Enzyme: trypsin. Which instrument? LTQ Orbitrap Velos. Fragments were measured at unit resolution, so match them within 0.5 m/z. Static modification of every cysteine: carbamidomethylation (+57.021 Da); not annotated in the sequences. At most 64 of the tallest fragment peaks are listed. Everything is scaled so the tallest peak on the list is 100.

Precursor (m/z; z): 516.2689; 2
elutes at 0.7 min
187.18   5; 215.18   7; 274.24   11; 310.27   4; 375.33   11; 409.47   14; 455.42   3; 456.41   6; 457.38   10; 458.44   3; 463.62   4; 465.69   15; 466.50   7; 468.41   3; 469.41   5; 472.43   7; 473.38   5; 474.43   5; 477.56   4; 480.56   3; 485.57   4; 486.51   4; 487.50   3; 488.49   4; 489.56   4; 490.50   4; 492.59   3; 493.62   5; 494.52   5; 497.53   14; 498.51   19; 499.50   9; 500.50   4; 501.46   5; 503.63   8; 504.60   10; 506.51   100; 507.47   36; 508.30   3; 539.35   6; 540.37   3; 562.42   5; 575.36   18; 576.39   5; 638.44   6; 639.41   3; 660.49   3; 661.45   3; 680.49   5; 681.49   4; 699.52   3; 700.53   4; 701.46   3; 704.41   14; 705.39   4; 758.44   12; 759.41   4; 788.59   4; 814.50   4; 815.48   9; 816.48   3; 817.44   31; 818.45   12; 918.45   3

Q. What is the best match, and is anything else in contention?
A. ITLEGEDVR
Est. probability: 0.98

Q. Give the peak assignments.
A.
817.44	y7
575.36	y5
409.47	y7 2+
704.41	y6
758.44	b7
818.45	y7 13C
274.24	y2
457.38	b4
215.18	b2
576.39	y5 13C
187.18	a2
310.27	b3-H2O
705.39	y6 13C
759.41	b7 13C
918.45	y8
458.44	b4 13C

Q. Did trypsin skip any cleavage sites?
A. No missed sites.

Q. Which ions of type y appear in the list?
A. y2, y5, y6, y7 and y8.

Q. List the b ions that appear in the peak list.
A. b2, b4 and b7.